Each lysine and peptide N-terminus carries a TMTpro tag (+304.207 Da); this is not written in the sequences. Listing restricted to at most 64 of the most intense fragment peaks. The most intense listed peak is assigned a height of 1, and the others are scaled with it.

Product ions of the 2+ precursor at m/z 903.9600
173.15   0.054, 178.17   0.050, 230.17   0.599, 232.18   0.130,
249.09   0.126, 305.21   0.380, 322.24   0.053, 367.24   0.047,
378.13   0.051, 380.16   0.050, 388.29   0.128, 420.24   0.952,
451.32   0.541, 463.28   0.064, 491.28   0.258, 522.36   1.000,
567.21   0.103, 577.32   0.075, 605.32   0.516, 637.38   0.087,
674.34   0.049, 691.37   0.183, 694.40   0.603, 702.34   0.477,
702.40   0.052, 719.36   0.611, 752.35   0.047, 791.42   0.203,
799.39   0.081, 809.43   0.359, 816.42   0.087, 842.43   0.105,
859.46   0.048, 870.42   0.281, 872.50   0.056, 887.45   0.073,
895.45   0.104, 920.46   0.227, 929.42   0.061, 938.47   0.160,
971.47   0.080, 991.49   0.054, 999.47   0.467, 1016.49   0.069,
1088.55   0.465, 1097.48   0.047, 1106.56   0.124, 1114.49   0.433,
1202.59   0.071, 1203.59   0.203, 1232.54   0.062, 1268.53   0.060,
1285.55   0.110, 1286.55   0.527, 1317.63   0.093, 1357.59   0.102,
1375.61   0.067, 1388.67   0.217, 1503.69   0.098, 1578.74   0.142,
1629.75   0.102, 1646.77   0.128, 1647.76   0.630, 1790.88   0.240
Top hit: DANNPAEN[Ammonia-loss]GDAK - 0.85; or something else - 0.15
Modified residues: ammonia loss on N8
Formula: C63[13C]14H121N17[15N]4O28
Precursor error: +0.7 ppm
Matched intensity: 60%
Bond coverage: 11 of 11
Neutral mass: 1805.905 Da
Residues whose order the peaks leave open: none
Identified fragments: 522.36 [y2], 420.24 [b1], 719.36 [b4], 694.40 [y4], 451.32 [y1], 605.32 [b3], 702.34 [b4-NH3], 999.47 [b7-NH3], 1088.55 [y8], 305.21 [cleaved tag], 870.42 [b6-NH3], 491.28 [b2], 920.46 [y6], 791.42 [y5], 691.37 [a4], 1285.55 [b10], 895.45 [p-NH3²⁺], 567.21 [int PAEN[Ammonia-loss]GD], 637.38 [y3], 816.42 [b5], 799.39 [b5-NH3], 577.32 [a3], 887.45 [b6], 1202.59 [y9], 1016.49 [b7], 463.28 [a2], 1268.53 [b10-NH3], 991.49 [y7]

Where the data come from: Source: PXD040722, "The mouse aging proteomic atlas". In terms of species, the sample is from Mus musculus. Sample details: strain: C57BL/6J; genotype: wild type; mixed in run: ages 6, 15, 24 and 30 months. Protease used: trypsin. Run on Orbitrap Fusion Lumos.